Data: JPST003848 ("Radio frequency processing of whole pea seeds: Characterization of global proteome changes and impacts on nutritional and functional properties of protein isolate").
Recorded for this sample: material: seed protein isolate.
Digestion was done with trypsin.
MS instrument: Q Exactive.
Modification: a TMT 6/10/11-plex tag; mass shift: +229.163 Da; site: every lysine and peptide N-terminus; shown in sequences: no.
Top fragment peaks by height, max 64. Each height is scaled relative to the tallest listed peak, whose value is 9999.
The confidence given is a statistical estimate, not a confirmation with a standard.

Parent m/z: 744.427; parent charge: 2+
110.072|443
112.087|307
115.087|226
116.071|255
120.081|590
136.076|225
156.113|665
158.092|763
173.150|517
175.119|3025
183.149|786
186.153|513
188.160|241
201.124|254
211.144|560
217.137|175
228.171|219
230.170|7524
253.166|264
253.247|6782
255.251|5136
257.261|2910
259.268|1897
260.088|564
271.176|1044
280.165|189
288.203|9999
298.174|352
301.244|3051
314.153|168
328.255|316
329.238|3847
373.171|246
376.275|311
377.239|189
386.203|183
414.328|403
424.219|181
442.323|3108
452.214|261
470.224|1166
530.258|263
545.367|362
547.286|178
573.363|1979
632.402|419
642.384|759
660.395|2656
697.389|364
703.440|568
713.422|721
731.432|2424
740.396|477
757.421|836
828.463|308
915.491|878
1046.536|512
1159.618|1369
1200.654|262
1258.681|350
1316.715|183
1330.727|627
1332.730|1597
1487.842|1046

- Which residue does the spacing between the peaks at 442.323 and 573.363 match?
  The gap amounts to 131.040; the matching residue is methionine (M) at residue mass 131.040.

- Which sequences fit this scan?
  VLMSAPLSGDLR - 99%

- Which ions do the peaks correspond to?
  immonium R-NH3 112.087, y1-NH3+ 158.092, y1+ 175.119, internal-PL-CO 183.149, internal-LS 201.124, internal-PL 211.144, intact tag 230.170, internal-SGD 260.088, y2-NH3+ 271.176, internal-PLS-H2O 280.165, y2+ 288.203, internal-PLS 298.174, a1+ 301.244, b1+ 329.238, internal-LSGD 373.171, y3-NH3+ 386.203, a2+ 414.328, b2+ 442.323, internal-PLSGD 470.224, y5-NH3+ 530.258, a3+ 545.367, y5+ 547.286, b3+ 573.363, a4+ 632.402, b4-H2O+ 642.384, b4+ 660.395, a5+ 703.440, b5-H2O+ 713.422, b5+ 731.432, y7-NH3+ 740.396, y7+ 757.421, y8+ 828.463, y9+ 915.491, y10+ 1046.536, y11+ 1159.618, b10+ 1200.654, prec+ 1487.842

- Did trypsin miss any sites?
  No, none.